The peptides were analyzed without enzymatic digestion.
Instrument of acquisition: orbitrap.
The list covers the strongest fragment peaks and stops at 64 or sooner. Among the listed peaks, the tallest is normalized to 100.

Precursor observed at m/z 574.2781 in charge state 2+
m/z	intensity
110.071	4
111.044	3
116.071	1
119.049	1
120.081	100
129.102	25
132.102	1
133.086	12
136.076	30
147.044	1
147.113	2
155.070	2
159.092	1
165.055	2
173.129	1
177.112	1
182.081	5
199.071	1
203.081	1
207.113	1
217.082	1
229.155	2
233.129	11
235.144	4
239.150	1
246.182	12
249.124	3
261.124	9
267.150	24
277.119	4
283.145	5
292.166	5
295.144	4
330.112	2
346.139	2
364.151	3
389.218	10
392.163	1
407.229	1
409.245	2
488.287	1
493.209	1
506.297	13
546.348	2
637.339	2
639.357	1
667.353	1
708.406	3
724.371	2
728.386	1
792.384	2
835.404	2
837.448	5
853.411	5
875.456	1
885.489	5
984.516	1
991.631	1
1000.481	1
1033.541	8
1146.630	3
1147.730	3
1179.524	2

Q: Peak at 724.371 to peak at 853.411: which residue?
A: For a gap of 129.040, the match is glutamate (E), with residue mass 129.043.

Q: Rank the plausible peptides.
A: FFESMPYKV, 99%

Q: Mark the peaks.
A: 120.08 -> immonium F, 136.08 -> immonium Y, 267.15 -> a2, 506.30 -> y4, 246.18 -> y2, 233.13 -> internal PY-CO, 389.22 -> internal PYK, 261.12 -> internal PY, 292.17 -> internal YK, 853.41 -> y7, 295.14 -> b2, 277.12 -> internal FE, 249.12 -> internal FE-CO, 364.15 -> internal FES, 229.16 -> y2-NH3, 724.37 -> y6, 346.14 -> internal FES-H2O, 409.25 -> y3, 835.40 -> y7-H2O, 637.34 -> y5, 199.07 -> internal ES-H2O, 217.08 -> internal ES, 392.16 -> internal MPY, 488.29 -> y4-H2O, 493.21 -> b4-H2O, 1000.48 -> y8

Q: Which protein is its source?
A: Serine hydroxymethyltransferase, cytosolic (SHMT1, P34896), residues 166 to 174.

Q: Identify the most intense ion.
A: m/z 120.081 is immonium F: the immonium ion of phenylalanine.

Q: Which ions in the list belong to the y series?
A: y2, y3, y4, y5, y6, y7 and y8.